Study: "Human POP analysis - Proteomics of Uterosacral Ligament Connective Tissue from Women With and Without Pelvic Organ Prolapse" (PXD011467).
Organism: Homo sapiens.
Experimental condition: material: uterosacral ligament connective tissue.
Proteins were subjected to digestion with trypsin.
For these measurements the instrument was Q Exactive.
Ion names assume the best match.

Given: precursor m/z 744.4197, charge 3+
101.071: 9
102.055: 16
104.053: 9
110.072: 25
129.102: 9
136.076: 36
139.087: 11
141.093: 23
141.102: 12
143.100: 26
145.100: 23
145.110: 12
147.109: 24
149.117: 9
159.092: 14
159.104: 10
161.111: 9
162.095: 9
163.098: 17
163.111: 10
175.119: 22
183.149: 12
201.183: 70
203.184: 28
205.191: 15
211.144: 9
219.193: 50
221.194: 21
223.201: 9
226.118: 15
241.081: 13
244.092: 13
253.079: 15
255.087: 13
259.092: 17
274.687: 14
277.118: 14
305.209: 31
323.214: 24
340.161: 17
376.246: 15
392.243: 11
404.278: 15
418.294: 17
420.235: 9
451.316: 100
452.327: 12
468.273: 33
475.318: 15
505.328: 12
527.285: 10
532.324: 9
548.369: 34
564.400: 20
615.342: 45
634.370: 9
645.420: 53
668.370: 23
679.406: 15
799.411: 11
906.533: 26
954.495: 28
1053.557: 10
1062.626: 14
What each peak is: 104.053 is immonium M, 376.246 is b1, 451.316 is y1, 475.318 is b2, 668.370 is y3, 679.406 is b4, 799.411 is y4, 906.533 is b7, 1062.626 is b9
Match: [iTRAQ8plex]-AVFGLGGVGLSAVMGC[Carbamidomethyl]K[iTRAQ8plex]
Match probability: 0.99
Modified residues: an iTRAQ 8-plex tag on the N-terminus, carbamidomethylation on C16 and an iTRAQ 8-plex tag on K17
Chemical formula: C85[13C]14H167N25[15N]2O26S2
Theoretical neutral mass: 2230.2427 Da
Error: -2.4 ppm
Precursor neutral mass: 2230.237 Da
Cleavage: one end was not made by the enzyme